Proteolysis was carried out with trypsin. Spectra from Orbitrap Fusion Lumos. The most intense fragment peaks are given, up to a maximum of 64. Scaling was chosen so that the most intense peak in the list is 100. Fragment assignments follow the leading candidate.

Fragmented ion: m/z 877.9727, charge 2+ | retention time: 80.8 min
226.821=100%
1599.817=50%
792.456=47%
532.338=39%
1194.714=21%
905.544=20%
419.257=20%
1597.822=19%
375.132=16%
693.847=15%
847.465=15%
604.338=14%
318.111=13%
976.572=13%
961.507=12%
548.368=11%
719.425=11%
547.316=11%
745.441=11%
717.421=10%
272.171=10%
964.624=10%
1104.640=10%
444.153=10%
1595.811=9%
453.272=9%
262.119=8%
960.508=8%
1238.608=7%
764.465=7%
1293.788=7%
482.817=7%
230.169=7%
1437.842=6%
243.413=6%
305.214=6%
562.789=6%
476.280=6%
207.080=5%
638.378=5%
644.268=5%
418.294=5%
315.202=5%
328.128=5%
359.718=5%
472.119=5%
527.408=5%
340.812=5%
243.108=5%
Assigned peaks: 272.17 [y_2] | 964.62 [y_5] | 1194.71 [y_7] | 1293.79 [y_8] | 1437.84 [y_10] | 719.43 [y_10²⁺] | 318.11 [b_2] | 375.13 [b_3] | 444.15 [b_4-H2O] | 644.27 [b_6-H2O] | 305.21 [cleaved tag]
Call: [Acetyl]-M[Oxidation]QGSVTEFLK[TMTpro]PR
ID confidence: 99%
Alternative assignments: none
PTMs: acetylation on the N-terminus, oxidation on M1 and a TMTpro tag on K10 | Theoretical neutral mass: 1753.9357 Da | Mass error: -2.8 ppm | Share of listed intensity explained: 17% | Bonds covered: 6 of 11 | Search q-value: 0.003 | Stretches of unproven order: M1-Q2, T6-E7, F8-K10, P11-R12